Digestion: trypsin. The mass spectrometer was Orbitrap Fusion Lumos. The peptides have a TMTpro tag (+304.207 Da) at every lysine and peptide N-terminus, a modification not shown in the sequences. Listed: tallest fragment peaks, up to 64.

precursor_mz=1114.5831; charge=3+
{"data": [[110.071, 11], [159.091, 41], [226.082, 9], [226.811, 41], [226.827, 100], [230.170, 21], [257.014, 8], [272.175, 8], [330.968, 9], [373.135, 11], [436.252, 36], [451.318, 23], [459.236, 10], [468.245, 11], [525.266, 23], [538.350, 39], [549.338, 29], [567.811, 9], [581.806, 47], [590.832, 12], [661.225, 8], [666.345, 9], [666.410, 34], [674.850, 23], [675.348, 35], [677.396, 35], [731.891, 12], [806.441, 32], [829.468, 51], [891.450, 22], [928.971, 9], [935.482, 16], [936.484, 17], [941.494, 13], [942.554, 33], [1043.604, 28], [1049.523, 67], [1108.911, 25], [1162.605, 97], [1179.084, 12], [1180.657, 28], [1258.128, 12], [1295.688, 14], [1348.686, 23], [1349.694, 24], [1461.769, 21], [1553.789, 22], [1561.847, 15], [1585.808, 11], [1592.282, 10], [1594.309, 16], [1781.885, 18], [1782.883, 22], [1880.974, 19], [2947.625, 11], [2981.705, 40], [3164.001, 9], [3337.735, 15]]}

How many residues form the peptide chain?
A total of 24 residues.

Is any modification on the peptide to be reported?
Modifications to report: none.

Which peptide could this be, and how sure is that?
MLQEENIWIVGTAGEADHTLYQSK
Reliability: almost certain
Not ruled out: n/a

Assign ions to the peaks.
110.071 imm. H; 159.091 imm. W; 373.135 int EEN; 436.252 b1; 451.318 y1; 538.350 y2; 549.338 b2; 590.832 y7^2; 666.410 y3; 675.348 y9-NH3^2; 677.396 b3; 806.441 b4; 829.468 y4; 891.450 y14^2; 935.482 b5; 936.484 b5 isotope; 942.554 y5; 1043.604 y6; 1049.523 b6; 1108.911 precursor-NH3^3; 1162.605 b7; 1180.657 y7; 1295.688 y8; 1348.686 b8; 1349.694 y9-NH3; 1461.769 b9; 1781.885 y14; 1782.883 y14 isotope; 1880.974 y15